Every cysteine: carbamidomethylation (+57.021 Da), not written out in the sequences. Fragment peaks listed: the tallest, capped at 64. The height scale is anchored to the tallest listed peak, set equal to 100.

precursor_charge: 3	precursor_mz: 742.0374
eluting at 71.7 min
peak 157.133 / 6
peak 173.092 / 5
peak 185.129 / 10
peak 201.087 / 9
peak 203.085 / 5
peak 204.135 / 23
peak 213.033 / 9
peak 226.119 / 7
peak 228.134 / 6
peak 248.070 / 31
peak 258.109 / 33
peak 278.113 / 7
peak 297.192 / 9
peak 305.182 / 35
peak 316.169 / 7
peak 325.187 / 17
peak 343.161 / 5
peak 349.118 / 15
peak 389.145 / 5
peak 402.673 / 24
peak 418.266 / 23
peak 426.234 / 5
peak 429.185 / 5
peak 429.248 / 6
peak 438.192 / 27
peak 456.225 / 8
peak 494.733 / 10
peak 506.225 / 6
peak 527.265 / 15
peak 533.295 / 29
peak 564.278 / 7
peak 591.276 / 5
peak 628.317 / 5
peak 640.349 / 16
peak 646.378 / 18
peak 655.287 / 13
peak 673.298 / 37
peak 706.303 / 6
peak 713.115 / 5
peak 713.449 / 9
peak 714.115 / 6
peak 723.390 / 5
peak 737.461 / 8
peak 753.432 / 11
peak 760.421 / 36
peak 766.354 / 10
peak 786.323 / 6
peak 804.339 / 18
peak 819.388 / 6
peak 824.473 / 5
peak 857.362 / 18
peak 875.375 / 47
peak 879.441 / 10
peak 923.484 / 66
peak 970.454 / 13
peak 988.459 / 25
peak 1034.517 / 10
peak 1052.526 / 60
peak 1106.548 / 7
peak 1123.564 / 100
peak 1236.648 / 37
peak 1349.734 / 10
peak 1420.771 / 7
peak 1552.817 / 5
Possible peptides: {"SCTPAGVMALLAEYNLDLTGK": "99%"}
Modifications: only the fixed ones
Chemical formula: C96H158N24O32S2
Matched intensity: 75%
Cleavages seen: 15 of 20
Neutral mass: 2223.090 Da
Explained peaks: y2 204.135 | y3 305.182 | y4 418.266 | y5 533.295 | y6 646.378 | y7 760.421 | y8 923.484 | y9 1052.526 | y10 1123.564 | y11 1236.648 | y12 1349.734 | y13 1420.771 | b2 248.070 | b3 349.118 | b7 673.298 | b8 804.339 | b9 875.375 | b10 988.459 | y9-H2O 1034.517 | b7-H2O 655.287 | b8-H2O 786.323 | b9-H2O 857.362 | b10-H2O 970.454 | AL-CO internal 157.133 | AE-CO internal 173.092 | AL internal 185.129 | AE internal 201.087 | MA internal 203.085 | PAG internal 226.119 | NL internal 228.134 | YN internal 278.113 | MAL internal 316.169 | PAGV internal 325.187 | NLD internal 343.161 | PAGVM internal 456.225 | YNLD internal 506.225 | PAGVMA internal 527.265

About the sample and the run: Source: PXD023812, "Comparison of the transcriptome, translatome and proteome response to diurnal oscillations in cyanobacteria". The sample was taken from Synechocystis sp. PCC 6803 substr. GT-I. The study asks why oscillating transcription under day-night cycles does not translate into oscillating protein levels in cyanobacteria. Synechocystis sp. PCC 6803 was grown in a turbidostat photobioreactor under an artificial sinusoidal day-night light regime and sampled at five diurnal time points in duplicate. The runs are the shotgun proteomics layer of a transcriptome, translatome and proteome comparison. The sample: strain: PCC 6803 substrain GT-I; material: cells; medium: BG-11; setting: turbidostat photobioreactor, artificial day-night light regime, 7% CO2. Digestion: trypsin. The measurements used Q Exactive HF as the mass spectrometer and HCD for fragmentation.